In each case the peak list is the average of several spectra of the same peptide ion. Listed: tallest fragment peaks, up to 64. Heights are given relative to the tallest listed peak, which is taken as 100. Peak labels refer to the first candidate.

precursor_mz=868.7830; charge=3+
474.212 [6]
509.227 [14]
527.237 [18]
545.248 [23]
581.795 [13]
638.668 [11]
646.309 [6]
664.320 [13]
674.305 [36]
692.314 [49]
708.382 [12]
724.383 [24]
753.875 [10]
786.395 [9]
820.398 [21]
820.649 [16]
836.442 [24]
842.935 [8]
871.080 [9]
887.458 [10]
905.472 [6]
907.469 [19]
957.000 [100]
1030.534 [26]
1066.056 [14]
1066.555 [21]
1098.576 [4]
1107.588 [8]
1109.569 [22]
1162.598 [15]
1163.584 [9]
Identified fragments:
474.21 b5
527.24 b6-H2O
545.25 b6
664.32 a7
674.31 b7-H2O
692.31 b7
753.88 y14^2
957.00 y18^2
1030.53 y19^2
1066.06 y20^2
1066.56 y20^2+i
1098.58 b11
1109.57 y11
Best hit: EGSLSAFPPVIPYHPLPAGVSDEPK
Reliability: 0.60
Other contenders: something else 0.40

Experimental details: The sample was sourced from Zea mays. Ions fragmented via CID.